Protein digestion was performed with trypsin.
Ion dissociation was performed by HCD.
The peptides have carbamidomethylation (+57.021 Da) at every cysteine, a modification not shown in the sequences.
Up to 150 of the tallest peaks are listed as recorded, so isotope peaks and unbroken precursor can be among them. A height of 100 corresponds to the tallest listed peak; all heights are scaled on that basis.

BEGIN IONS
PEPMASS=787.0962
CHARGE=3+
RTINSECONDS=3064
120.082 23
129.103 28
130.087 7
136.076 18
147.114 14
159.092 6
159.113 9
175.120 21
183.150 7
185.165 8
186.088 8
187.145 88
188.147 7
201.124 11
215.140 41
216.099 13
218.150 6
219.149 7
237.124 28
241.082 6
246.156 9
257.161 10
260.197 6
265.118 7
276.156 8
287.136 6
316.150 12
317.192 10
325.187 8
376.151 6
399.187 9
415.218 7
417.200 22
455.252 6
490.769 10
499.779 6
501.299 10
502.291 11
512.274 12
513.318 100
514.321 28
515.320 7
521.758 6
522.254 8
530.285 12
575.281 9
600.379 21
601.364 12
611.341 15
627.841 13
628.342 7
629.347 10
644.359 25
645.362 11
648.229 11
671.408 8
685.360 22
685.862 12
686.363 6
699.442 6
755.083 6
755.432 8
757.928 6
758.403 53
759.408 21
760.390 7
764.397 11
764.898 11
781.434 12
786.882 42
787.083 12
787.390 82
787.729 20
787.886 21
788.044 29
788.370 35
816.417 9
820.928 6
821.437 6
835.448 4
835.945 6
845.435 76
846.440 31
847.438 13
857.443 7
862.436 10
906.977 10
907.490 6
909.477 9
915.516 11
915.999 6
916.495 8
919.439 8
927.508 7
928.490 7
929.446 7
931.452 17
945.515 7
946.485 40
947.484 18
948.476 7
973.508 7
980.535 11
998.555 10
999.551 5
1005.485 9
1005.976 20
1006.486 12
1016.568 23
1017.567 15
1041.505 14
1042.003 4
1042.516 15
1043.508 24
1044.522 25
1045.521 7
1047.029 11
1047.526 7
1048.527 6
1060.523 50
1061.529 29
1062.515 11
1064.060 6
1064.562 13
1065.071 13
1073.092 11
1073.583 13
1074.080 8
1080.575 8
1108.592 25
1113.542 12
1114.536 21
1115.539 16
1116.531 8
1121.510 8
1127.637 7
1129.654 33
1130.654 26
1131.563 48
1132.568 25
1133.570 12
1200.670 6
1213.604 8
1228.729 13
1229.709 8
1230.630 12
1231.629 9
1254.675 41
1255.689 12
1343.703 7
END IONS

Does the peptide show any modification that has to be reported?
No reportable modification.

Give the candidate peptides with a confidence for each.
1. VESIMKRTALVANTSNMPVAAR: 0.99

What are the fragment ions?
513.318 [y5] | 845.435 [y8] | 758.403 [y7] | 1060.523 [y10] | 1131.563 [y11] | 946.485 [y9] | 1129.654 [b10] | 846.440 [y8 13C] | 1061.529 [y10 13C] | 514.321 [y5 13C] | 1130.654 [b10 13C] | 644.359 [y6] | 1132.568 [y11 13C] | 1043.508 [y10-NH3] | 1016.568 [b9] | 175.120 [y1] | 1114.536 [y11-NH3] | 759.408 [y7 13C] | 947.484 [y9 13C] | 1115.539 [y11-NH3 13C] | 1042.516 [y10-H2O] | 1017.567 [b9 13C] | 1228.729 [b11] | 216.099 [internal NT] | 847.438 [y8 13C2] | 1230.630 [y12] | 316.150 [b3] | 1113.542 [y11-H2O] | 1133.570 [y11 13C2] | 781.434 [parent-NH3 3+] | 645.362 [y6 13C] | 201.124 [a2] | 998.555 [b9-H2O] | 317.192 [y3] | 257.161 [y5 2+] | 246.156 [y2] | 1231.629 [y12 13C] | 1213.604 [y12-NH3] | 186.088 [internal AN] | 522.254 [y10-NH3 2+] | 928.490 [b8-NH3] | 945.515 [b8] | 927.508 [b8-H2O] | 929.446 [y9-NH3] | 1343.703 [y13] | 515.320 [y5 13C2] | 521.758 [y10-H2O 2+] | 499.779 [b9-H2O 2+] | 757.928 [b14 2+] | 287.136 [internal ANT] | 999.551 [b9-H2O 13C]

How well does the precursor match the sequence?
Taking 787.0910 as the calculated m/z, the error equals +6.6 ppm.